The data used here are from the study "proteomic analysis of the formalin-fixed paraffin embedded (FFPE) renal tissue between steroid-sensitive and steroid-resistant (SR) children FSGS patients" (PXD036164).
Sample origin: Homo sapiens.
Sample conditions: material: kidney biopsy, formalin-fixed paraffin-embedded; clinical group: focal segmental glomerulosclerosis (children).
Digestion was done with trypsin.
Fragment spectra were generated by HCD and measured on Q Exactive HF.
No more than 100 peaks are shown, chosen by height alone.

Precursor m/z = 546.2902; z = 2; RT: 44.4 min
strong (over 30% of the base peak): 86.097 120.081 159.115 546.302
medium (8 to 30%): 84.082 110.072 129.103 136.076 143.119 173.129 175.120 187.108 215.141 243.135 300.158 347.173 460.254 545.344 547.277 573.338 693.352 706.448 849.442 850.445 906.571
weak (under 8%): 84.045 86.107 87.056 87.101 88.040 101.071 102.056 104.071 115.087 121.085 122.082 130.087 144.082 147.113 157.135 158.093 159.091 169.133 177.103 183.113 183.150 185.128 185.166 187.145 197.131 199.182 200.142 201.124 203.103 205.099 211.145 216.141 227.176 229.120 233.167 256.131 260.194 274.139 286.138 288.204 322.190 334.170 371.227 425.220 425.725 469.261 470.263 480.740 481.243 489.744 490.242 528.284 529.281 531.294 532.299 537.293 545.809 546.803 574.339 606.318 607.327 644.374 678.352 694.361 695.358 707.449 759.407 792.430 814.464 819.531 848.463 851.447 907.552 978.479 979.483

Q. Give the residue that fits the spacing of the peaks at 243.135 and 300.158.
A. With a residue mass of 57.021, glycine (G) matches the gap of 57.023.

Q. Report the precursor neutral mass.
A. 1090.566 Da, i.e. (m/z − 1.00728) × 2.

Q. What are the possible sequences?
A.
#1 LEGVSHFFR [99%]

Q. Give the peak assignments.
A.
mz,ion
86.10,L/I immonium
120.08,F immonium
159.12,internal-VS-CO
175.12,y1
849.44,y7
215.14,a2
693.35,y5
243.14,b2
187.11,internal-VS
850.45,y7 isotope
300.16,b3
347.17,y5 2+
110.07,H immonium
425.22,y7 2+
606.32,y4
694.36,y5 isotope
978.48,y8
469.26,y3
480.74,y8-H2O 2+
102.06,E immonium
84.05,E-H2O immonium
490.24,y8 2+ isotope
87.10,L/I immonium isotope
322.19,y2
489.74,y8 2+
979.48,y8 isotope
470.26,y3 isotope
158.09,y1-NH3
481.24,y8-H2O 2+ isotope
792.43,y6
121.09,F immonium isotope
425.73,y7 2+ isotope
695.36,y5 2nd isotope
851.45,y7 2nd isotope
607.33,y4 isotope

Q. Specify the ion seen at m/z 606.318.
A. The m/z 606.318 peak is y4, meaning the last 4 residues (HFFR), charge 1+.

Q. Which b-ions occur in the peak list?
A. b2 and b3.

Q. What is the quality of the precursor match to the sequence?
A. We calculate m/z 546.2853, so the error is +9.0 ppm.

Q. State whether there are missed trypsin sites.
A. None were missed.